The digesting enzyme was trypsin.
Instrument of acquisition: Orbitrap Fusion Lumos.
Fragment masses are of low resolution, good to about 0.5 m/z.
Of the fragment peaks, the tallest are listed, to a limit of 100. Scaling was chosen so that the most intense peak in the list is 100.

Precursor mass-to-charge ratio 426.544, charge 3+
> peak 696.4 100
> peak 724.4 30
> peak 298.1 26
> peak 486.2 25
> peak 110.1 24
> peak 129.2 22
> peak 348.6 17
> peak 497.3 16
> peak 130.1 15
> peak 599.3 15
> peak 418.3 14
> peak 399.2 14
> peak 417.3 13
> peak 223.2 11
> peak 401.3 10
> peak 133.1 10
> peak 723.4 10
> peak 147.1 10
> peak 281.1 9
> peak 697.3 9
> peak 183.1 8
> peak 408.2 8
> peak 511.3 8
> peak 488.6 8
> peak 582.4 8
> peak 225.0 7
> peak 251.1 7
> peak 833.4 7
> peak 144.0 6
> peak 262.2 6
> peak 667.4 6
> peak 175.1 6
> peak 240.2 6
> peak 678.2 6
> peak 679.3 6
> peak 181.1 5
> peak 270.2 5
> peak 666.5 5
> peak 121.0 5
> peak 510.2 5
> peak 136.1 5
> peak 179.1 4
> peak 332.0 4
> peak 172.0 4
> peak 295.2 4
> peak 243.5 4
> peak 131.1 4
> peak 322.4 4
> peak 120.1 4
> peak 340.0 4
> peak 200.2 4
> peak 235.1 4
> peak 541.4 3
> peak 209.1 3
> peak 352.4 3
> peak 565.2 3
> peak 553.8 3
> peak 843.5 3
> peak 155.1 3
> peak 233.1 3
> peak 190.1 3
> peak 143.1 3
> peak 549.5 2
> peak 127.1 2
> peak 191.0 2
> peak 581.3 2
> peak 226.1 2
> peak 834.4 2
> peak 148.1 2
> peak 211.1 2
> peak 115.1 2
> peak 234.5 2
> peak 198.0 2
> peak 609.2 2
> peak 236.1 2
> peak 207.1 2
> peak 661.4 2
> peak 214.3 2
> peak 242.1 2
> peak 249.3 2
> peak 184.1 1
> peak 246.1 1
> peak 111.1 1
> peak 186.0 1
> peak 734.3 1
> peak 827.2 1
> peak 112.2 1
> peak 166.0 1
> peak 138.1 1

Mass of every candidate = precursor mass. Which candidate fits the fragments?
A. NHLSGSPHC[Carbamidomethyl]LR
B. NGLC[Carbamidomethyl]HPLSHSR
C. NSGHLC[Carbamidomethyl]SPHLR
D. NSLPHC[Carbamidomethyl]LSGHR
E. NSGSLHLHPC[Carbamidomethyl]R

Answer: B
b and y ions that find a matching peak: 4 for A, 17 for B, 4 for C, 3 for D and 3 for E.

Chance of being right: 99%
Interpreted peaks: y6 = 696.4, y4 = 486.2, immonium H = 110.1, y6++ = 348.6, y8++ = 497.3, y5 = 599.3, y3 = 399.2, y7++ = 417.3, b4++ = 223.2, y6 M+1 = 697.3, y7-H2O++ = 408.2, y7 = 833.4, a2 = 144.0, y2 = 262.2, y1 = 175.1, b2 = 172.0, y9++ = 553.8, b2-NH3 = 155.1, y7 M+1 = 834.4